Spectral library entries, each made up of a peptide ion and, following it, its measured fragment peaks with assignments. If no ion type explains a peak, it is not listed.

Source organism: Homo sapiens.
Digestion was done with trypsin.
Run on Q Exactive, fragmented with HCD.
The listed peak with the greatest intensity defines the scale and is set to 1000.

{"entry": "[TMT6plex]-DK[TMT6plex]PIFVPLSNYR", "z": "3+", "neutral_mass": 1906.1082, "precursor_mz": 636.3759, "ms2": {"120.081": [253, "immonium F"],"136.076": [278, "immonium Y"],"158.092": [163, "y1-NH3"],"175.119": [394, "y1"],"183.149": [172, "internal-PI-CO"],"201.123": [43, "internal-LS"],"211.144": [146, "internal-PI"],"230.170": [1000, "whole tag"],"298.176": [100, "internal-PLS"],"321.154": [66, "y2-NH3"],"345.197": [405, "b1"],"351.731": [162, "b2 2+"],"400.258": [241, "b3 2+"],"456.799": [615, "b4 2+"],"530.333": [717, "b5 2+"],"539.258": [116, "y4"],"579.868": [489, "b6 2+"],"652.341": [107, "y5"],"702.456": [81, "b2"],"732.371": [106, "y6-NH3"],"749.394": [724, "y6"],"781.967": [174, "y11 2+"],"848.462": [137, "y7"],"995.529": [222, "y8"],"1059.658": [96, "b5"],"1158.730": [72, "b6"],"1205.670": [354, "y10"]}}
Match probability: 0.99

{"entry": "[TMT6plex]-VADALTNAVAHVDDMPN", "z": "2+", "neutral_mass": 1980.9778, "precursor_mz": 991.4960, "ms2": {"181.108": [115, "internal-AH-CO"],"198.088": [37, "internal-TN-H2O"],"209.104": [332, "internal-AH"],"209.140": [170, "internal-HV-CO"],"213.087": [85, "y2-NH3"],"216.098": [79, "internal-TN"],"230.114": [391, "y2"],"230.170": [600, "whole tag"],"237.135": [173, "internal-HV"],"301.244": [157, "a1"],"308.172": [137, "internal-VAH"],"329.239": [282, "b1"],"330.130": [76, "internal-VDD"],"352.162": [94, "internal-HVD"],"400.276": [156, "b2"],"423.199": [105, "internal-AHVD"],"467.189": [549, "internal-HVDD"],"515.304": [764, "b3"],"586.340": [513, "b4"],"646.862": [321, "b11 2+"],"671.427": [38, "a5"],"696.398": [76, "b12 2+"],"699.425": [605, "b5"],"753.910": [186, "b13 2+"],"782.457": [129, "b6-H2O"],"800.472": [369, "b6"],"802.416": [66, "b14-H2O 2+"],"811.423": [566, "b14 2+"],"886.524": [56, "a7"],"896.506": [106, "b7-H2O"],"914.515": [488, "b7"],"957.559": [111, "a8"],"985.553": [821, "b8"],"1056.623": [80, "a9"],"1067.596": [62, "b9-NH3"],"1084.620": [796, "b9"],"1155.657": [1000, "b10"]}}
Match probability: 0.99

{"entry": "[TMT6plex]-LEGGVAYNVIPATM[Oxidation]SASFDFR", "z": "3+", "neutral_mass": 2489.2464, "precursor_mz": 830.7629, "ms2": {"120.081": [62, "immonium F"],"136.076": [503, "immonium Y"],"141.102": [73, "internal-PA-CO"],"158.092": [26, "y1-NH3"],"169.097": [91, "internal-PA"],"175.119": [109, "y1"],"186.124": [43, "internal-NV-CO"],"207.113": [58, "internal-AY-CO"],"214.118": [38, "internal-NV"],"230.170": [153, "whole tag"],"235.108": [63, "internal-AY"],"270.145": [26, "internal-PAT"],"278.114": [204, "internal-YN"],"305.161": [59, "y2-NH3"],"315.259": [29, "a1"],"322.188": [768, "y2"],"343.254": [57, "b1"],"349.151": [45, "internal-AYN"],"377.182": [21, "internal-YNV"],"420.188": [23, "y3-NH3"],"448.219": [21, "internal-VAYN"],"472.297": [98, "b2"],"529.319": [46, "b3"],"586.340": [185, "b4"],"657.414": [134, "a5"],"671.317": [32, "y5"],"685.409": [535, "b5"],"728.451": [35, "a6"],"742.353": [30, "y6"],"756.446": [1000, "b6"],"811.376": [76, "y7-H2O"],"891.514": [51, "a7"],"912.419": [52, "y8-CH4SO"],"919.510": [301, "b7"],"1005.563": [54, "a8"],"1013.469": [53, "y9-CH4SO"],"1033.553": [564, "b8"],"1084.505": [50, "y10-CH4SO"],"1104.627": [54, "a9"],"1132.620": [169, "b9"],"1181.560": [457, "y11-CH4SO"],"1245.707": [23, "b10"],"1294.641": [30, "y12-CH4SO"],"1295.646": [32, "y12-CH4SO isotope"]}}
Match probability: 0.85